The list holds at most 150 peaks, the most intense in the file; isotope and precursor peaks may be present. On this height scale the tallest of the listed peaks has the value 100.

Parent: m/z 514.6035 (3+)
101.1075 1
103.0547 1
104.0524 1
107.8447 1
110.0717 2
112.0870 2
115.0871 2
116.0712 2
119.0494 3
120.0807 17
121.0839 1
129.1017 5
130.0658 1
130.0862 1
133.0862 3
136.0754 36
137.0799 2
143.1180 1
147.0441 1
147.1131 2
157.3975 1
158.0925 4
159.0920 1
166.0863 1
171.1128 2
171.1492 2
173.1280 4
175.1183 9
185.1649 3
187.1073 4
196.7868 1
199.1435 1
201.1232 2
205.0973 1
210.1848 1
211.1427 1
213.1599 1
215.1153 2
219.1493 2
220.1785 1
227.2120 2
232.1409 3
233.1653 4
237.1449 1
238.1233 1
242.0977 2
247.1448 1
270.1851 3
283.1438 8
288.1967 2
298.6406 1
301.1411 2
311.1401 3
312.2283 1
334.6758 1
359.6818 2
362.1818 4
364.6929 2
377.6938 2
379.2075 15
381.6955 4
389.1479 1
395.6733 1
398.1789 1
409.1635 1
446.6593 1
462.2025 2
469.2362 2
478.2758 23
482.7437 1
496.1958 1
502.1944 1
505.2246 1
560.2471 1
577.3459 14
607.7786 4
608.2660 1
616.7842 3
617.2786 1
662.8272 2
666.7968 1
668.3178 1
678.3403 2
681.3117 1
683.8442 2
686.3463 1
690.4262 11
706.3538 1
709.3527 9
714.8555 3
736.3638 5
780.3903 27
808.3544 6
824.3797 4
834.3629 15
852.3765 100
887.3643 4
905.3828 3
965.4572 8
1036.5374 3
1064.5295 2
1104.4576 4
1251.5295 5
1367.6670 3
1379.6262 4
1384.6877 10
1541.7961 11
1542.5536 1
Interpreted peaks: 175.1183 y1 +R, 232.1409 y2 +G, 379.2075 y3 +F, 478.2758 y4 +V, 577.3459 y5 +V, 690.4262 y6 +L, 686.3463 y12^2, 714.8555 y13^2 +G, 171.1128 b2 +LG, 852.3765 b8, 965.4572 b9 +L, 1064.5295 b10 +V, 1367.6670 b13 +VFG, 158.0925 y1-17, 215.1153 y2-17, 362.1818 y3-17, 706.3538 y13-17^2, 834.3629 b8-18, 143.1180 a2, 824.3797 a8, 1036.5374 a10, 1541.7961 parent, 171.1492 internal VV-28, 173.1280 internal SL-28, 185.1649 internal LV-28, 199.1435 internal VV, 201.1232 internal SL, 205.0973 internal FG, 213.1599 internal LV, 219.1493 internal VF-28, 247.1448 internal VF, 312.2283 internal LVV, 112.0870 R-17 immonium, 120.0807 F immonium, 121.0839 F immonium+i
Candidate sequences: {"LGTNSLLDLVVFGR, carrying a calcium ion in place of two protons (+37.947 Da) at an undetermined site": "fairly confident"}

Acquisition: Enzymatic digestion was performed using trypsin. Mass spectrometer used: Q Exactive. Note that fragments of known charge are reported as if singly charged.